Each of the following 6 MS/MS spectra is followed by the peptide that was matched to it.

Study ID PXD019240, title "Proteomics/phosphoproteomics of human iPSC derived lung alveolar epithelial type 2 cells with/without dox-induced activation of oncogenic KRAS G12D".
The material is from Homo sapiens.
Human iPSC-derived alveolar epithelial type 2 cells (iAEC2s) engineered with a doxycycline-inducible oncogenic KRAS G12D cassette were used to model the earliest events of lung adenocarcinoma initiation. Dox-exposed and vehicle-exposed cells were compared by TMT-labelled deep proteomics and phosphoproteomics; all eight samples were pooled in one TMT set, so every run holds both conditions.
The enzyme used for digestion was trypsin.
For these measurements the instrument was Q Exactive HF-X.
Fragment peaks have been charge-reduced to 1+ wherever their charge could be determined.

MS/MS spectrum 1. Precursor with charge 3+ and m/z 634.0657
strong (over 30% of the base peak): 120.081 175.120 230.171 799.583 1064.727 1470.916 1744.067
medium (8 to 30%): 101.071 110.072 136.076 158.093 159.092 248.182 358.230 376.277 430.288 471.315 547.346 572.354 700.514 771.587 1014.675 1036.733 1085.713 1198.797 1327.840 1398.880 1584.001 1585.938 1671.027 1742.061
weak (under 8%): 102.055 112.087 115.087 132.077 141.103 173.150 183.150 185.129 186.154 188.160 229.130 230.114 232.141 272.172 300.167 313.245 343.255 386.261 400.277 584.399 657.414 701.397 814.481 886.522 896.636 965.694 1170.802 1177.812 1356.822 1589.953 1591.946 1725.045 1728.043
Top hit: (tmt)-SLLNK(tmt)AIEAALAAR at M+1 (confidence 98%)
Ion assignments: immonium E (102.055) | immonium R-NH3 (112.087) | y1-NH3 (158.093) | y1 (175.120) | y2-NH3 (229.130) | tag ion (230.171) | y3-NH3 (300.167) | b2 (430.288) | y6 (572.354) | b4 (657.414) | y7 (701.397) | y8 (814.481) | b5 (1014.675) | b6 (1085.713) | a7 (1170.802) | b7 (1198.797) | b8 (1327.840) | y11 (1356.822) | b9 (1398.880)

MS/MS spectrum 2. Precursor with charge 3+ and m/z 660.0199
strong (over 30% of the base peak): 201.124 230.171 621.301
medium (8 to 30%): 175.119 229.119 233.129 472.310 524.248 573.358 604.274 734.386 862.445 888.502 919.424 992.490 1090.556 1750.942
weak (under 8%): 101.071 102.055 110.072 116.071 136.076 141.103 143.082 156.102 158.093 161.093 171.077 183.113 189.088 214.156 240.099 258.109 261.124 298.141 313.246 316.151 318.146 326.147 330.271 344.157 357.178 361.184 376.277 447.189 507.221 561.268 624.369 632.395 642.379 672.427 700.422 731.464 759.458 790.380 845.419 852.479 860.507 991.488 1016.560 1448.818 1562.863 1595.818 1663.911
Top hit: DISTNK(tmt)VEQIPYGER (confidence 99%)
Ion assignments: immonium Q (101.071) | immonium E (102.055) | immonium Y (136.076) | y1-NH3 (158.093) | int. ST-CO (161.093) | int. ST-H2O (171.077) | y1 (175.119) | int. ST (189.088) | a2 (201.124) | b2 (229.119) | tag ion (230.171) | int. PY-CO (233.129) | int. EQ-H2O (240.099) | int. EQ (258.109) | int. PY (261.124) | b3-H2O (298.141) | b3 (316.151) | int. PYG (318.146) | y3-NH3 (344.157) | int. VEQ (357.178) | y3 (361.184) | int. PYGE (447.189) | int. NK(tmt) (472.310) | y4-NH3 (507.221) | y4 (524.248) | int. TNK(tmt) (573.358) | y5-NH3 (604.274) | y5 (621.301) | int. TNK(tmt)V (672.427) | int. NK(tmt)VE (700.422) | y6 (734.386) | y7-NH3 (845.419) | a6 (860.507) | y7 (862.445) | b6 (888.502) | y8 (991.488) | y9 (1090.556)

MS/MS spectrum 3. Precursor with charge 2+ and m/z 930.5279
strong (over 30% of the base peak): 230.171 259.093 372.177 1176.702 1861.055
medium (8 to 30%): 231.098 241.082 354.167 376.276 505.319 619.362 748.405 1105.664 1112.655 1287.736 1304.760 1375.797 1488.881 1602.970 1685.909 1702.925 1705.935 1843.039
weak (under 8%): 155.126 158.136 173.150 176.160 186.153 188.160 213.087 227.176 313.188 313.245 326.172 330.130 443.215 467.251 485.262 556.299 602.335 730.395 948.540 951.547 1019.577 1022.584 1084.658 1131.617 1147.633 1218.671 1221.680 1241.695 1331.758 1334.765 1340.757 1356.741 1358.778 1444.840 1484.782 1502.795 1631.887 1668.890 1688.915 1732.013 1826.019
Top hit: EEILAQAK(tmt)ENEK(tmt) (confidence 99%)
Ion assignments: int. IL (227.176) | tag ion (230.171) | a2 (231.098) | b2-H2O (241.082) | b2 (259.093) | int. LAQ (313.188) | b3-H2O (354.167) | b3 (372.177) | y1 (376.276) | b4-H2O (467.251) | b4 (485.262) | y2 (505.319) | b5 (556.299) | y3-NH3 (602.335) | y3 (619.362) | y4-H2O (730.395) | y4 (748.405) | a8 (1084.658) | y5 (1105.664) | b8 (1112.655) | y6 (1176.702) | b9 (1241.695) | y7-NH3 (1287.736) | y7 (1304.760) | y8-NH3 (1358.778) | y8 (1375.797) | b11 (1484.782) | y9 (1488.881)

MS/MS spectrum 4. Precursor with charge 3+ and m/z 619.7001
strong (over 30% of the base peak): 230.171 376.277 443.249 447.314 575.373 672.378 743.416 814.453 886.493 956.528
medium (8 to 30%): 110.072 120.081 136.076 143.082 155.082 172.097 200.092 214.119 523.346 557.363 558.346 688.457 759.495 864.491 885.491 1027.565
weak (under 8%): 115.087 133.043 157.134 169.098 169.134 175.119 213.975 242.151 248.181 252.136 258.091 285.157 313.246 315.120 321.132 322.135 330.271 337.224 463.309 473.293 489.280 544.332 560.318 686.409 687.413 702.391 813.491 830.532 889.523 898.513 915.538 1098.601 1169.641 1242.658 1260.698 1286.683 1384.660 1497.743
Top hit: (tmt)-VDK(succ)AAAAAAALQAK(tmt) (confidence 90%)
Ion assignments: int. AA-CO (115.087) | int. AA (143.082) | int. AAA (214.119) | tag ion (230.171) | int. LQ (242.151) | int. AAAA (285.157) | y1 (376.277) | b6 2+ (443.249) | y2 (447.314) | y3-H2O (557.363) | y3-NH3 (558.346) | y3 (575.373) | b3 (672.378) | y4 (688.457) | b4 (743.416) | y5 (759.495) | b5 (814.453) | y6 (830.532) | b6 (885.491) | b7 (956.528) | b8 (1027.565) | b9 (1098.601) | b10 (1169.641)

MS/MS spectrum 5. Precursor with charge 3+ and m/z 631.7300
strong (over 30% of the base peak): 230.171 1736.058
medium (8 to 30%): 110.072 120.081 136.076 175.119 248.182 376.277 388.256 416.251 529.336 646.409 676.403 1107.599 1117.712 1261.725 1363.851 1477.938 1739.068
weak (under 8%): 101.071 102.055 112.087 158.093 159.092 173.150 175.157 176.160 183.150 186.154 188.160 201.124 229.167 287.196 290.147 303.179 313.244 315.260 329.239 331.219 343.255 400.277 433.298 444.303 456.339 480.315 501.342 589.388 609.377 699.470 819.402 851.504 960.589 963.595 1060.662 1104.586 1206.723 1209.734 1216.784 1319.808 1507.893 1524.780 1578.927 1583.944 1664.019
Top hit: (tmt)-WIFVGGK(tmt)GGVGK(tmt) at M+1 (confidence 99%)
Ion assignments: immonium F (120.081) | immonium W (159.092) | tag ion (230.171) | y1 (376.277) | a1 (388.256) | b1 (416.251) | y2 (433.298) | a2 (501.342) | b2 (529.336) | y4 (589.388) | y5 (646.409) | b3 (676.403) | y8 (1117.712) | y9 (1216.784) | y10 (1363.851)

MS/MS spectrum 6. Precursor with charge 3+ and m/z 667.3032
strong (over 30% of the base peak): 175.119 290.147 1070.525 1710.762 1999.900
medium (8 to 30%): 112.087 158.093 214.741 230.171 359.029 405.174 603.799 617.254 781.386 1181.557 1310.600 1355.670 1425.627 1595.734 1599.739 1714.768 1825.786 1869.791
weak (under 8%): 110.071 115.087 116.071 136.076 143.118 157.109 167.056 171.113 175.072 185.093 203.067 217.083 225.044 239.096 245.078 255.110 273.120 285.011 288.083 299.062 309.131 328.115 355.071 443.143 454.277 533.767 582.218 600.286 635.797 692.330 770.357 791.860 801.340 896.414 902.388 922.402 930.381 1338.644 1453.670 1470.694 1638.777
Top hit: LGDDEDREPSLRPDDDR (confidence 99%)
Ion assignments: immonium R-NH3 (112.087) | a2 (143.118) | y1-H2O (157.109) | y1-NH3 (158.093) | b2 (171.113) | y1 (175.119) | int. PS (185.093) | int. DE-CO (217.083) | int. DE (245.078) | y2-NH3 (273.120) | int. GDD (288.083) | y2 (290.147) | y5 2+ (309.131) | int. PDD (328.115) | y3 (405.174) | int. PDDD (443.143) | int. PSLR (454.277) | y10 2+ (600.286) | y5 (617.254) | b12 2+ (692.330) | y13-NH3 2+ (791.860) | b7 (801.340) | a8 (902.388) | b8 (930.381) | y9 (1070.525) | y10-H2O (1181.557) | y11-NH3 (1338.644) | y11 (1355.670) | y12-NH3 (1453.670) | y12 (1470.694) | b14 (1595.734) | y13 (1599.739) | b15 (1710.762) | y14 (1714.768) | b16 (1825.786) | y16-NH3 (1869.791) | precursor (1999.900)